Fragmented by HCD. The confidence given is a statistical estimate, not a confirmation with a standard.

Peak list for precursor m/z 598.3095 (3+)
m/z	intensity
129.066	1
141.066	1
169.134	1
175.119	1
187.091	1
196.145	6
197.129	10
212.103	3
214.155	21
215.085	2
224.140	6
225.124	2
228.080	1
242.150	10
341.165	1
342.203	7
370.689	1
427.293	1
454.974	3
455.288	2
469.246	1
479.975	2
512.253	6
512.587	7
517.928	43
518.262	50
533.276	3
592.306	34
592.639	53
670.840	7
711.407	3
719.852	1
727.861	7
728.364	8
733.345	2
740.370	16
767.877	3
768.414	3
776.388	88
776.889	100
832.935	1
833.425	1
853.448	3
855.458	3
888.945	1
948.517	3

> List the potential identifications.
{"QLPNFQQSVQEYRR": "firm, 99%"}

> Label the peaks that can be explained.
175.119 -> y1, 469.246 -> y7 2+, 533.276 -> y8 2+, 670.840 -> y10 2+, 727.861 -> y11 2+, 776.388 -> y12 2+, 517.928 -> y12 3+, 832.935 -> y13 2+, 242.150 -> b2, 833.425 -> y6-NH3, 767.877 -> y12-NH3 2+, 224.140 -> b2-H2O, 225.124 -> b2-NH3, 214.155 -> a2, 592.306 -> p-H2O 3+, 592.639 -> p-NH3 3+, 212.103 -> internal PN, 518.262 -> y12 3+ M+1, 728.364 -> y11 2+ M+1, 776.889 -> y12 2+ M+1